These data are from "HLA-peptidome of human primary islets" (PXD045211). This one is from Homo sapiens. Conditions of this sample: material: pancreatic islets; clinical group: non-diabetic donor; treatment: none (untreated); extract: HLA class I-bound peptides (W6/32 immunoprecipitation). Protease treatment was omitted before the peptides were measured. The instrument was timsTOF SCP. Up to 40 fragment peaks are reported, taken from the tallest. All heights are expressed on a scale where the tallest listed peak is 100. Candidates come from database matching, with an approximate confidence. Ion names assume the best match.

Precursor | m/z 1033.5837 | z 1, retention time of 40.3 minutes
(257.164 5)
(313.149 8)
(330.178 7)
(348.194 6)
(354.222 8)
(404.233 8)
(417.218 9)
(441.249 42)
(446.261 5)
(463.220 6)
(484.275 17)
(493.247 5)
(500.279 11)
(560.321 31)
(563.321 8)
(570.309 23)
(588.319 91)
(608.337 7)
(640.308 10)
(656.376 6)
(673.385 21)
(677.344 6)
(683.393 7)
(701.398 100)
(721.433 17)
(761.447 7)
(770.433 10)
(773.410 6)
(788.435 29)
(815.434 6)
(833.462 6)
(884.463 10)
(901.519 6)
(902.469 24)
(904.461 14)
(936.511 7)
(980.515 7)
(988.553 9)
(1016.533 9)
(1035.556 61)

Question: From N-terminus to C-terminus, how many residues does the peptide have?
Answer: Residue count: 9.

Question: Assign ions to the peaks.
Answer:
446.261  y4
721.433  y6
313.149  b3
441.249  b4
588.319  b5
701.398  b6
788.435  b7
902.469  b8
570.309  b5-18
683.393  b6-18
770.433  b7-18
884.463  b8-18
560.321  a5
1016.533  precursor-17
257.164  int. QK
330.178  int. FLS-18
348.194  int. FLS
404.233  int. QKF

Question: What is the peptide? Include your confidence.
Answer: SPQKFLSNL
Estimated probability: 99%